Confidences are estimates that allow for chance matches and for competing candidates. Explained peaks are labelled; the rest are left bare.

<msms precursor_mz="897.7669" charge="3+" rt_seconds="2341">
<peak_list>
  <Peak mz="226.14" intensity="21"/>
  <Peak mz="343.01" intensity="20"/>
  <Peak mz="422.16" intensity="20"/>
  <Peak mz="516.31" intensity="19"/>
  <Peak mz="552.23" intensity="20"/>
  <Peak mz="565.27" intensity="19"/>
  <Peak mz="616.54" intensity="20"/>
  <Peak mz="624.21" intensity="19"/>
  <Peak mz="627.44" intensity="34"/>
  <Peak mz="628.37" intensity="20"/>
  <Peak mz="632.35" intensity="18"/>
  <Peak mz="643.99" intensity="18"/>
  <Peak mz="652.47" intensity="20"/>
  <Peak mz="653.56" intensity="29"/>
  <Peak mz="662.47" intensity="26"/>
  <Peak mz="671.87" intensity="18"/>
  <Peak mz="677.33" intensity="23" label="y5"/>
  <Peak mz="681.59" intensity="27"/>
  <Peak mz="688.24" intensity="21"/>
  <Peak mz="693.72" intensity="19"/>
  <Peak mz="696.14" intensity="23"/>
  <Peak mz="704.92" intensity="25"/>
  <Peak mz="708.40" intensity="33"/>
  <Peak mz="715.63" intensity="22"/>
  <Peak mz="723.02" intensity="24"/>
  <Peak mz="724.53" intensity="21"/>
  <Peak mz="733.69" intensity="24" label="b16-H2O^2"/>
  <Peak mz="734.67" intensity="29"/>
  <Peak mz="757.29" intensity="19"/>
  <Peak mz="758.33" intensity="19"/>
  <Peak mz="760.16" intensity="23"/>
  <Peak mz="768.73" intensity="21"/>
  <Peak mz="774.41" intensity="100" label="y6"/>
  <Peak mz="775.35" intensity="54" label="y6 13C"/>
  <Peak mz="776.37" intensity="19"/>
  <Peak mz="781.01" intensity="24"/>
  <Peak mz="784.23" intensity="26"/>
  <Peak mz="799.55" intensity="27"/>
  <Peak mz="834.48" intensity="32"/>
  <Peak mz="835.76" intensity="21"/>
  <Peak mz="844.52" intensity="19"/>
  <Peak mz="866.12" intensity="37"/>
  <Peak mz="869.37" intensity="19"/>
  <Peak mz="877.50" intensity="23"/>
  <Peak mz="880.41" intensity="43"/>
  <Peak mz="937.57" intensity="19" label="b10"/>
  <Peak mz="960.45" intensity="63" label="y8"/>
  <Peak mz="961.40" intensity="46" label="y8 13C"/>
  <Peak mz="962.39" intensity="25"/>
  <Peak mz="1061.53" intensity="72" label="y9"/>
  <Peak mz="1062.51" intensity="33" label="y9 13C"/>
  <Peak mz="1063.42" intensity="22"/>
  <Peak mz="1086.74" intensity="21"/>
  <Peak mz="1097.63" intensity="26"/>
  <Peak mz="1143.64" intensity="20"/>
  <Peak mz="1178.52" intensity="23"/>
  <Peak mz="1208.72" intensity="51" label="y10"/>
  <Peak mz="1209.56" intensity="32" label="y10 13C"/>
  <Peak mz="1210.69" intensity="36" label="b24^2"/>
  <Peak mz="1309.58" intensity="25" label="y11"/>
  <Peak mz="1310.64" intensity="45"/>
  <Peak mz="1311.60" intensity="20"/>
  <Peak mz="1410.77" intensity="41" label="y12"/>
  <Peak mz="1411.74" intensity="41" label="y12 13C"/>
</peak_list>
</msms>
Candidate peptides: {"TSGPPKGPSKASSVTTFTGEPNMC[+57.0215]PR": "very likely"}
Modifications: carbamidomethylation on C24 | Molecular formula: C113H183N33O39S2 | Calculated monoisotopic mass: 2690.2792 Da | Mass error: -0.1 ppm | Bonds covered: 9 of 25 | Residues the ladder does not order: T1-K10, A11-V14, G19-E20, N22-C24, P25-R26

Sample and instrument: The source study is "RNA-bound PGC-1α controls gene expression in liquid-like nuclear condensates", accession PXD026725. The origin of the sample is Mus musculus. Proteins were digested with trypsin. The fragment scans are low resolution (about ±0.5 m/z).